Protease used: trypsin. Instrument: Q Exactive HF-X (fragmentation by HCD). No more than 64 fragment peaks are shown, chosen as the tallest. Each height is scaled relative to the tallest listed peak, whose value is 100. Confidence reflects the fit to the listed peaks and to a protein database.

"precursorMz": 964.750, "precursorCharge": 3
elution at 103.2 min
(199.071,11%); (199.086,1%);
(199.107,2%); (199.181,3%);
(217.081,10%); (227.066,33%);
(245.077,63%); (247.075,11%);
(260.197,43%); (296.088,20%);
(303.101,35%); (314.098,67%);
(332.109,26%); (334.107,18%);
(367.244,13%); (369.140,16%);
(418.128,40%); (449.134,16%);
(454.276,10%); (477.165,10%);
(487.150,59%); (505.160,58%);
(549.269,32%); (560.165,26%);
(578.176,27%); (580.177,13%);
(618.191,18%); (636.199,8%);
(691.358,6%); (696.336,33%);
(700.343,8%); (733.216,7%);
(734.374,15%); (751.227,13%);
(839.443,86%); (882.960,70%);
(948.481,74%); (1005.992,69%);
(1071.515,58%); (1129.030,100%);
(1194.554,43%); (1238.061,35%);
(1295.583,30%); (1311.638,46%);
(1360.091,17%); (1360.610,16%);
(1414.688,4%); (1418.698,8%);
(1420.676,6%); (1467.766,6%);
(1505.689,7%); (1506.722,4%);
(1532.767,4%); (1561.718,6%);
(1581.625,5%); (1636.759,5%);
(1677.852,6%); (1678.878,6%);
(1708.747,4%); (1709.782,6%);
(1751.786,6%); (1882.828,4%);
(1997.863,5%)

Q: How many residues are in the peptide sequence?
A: Residues: 24.

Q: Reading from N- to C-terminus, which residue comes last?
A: Lysine, written K.

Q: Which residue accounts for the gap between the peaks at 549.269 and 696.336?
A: The step is 147.067; phenylalanine (F) has residue mass 147.068 and matches it.

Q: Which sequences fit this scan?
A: (+42.01)-MEDSMDMDMSPLRPQNYLFGCELK
Estimated probability: 99%

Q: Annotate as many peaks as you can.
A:
y2: 260.197
y5: 549.269
y6: 696.336
y11: 1311.638
y12^2: 734.374
y14^2: 839.443
y15^2: 882.960
y16^2: 948.481
y17^2: 1005.992
y18^2: 1071.515
y19^2: 1129.030
y20^2: 1194.554
y21^2: 1238.061
y22^2: 1295.583
y23^2: 1360.091
b2: 303.101
b3: 418.128
b4: 505.160
b5: 636.199
b6: 751.227
b4-H2O: 487.150
b5-H2O: 618.191
b6-H2O: 733.216
a4: 477.165
internal ED-CO: 217.081
internal ED-H2O: 227.066
internal ED: 245.077
internal MD: 247.075
internal EDS-H2O: 314.098
internal EDS: 332.109
internal DSM: 334.107
internal PLR: 367.244
internal DSMD: 449.134
internal SPLR: 454.276

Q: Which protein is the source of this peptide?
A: Nucleophosmin (Npm1, Q61937), residues 1 to 24.

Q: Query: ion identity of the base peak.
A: m/z 1129.030: y19^2, the last 19 residues (DMDMSPLRPQNYLFGCELK), charge 2+.

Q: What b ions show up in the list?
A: b2, b3, b4, b5 and b6.

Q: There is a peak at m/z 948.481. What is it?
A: The signal at m/z 948.481 is annotated y16^2: the last 16 residues (MSPLRPQNYLFGCELK), charge 2+.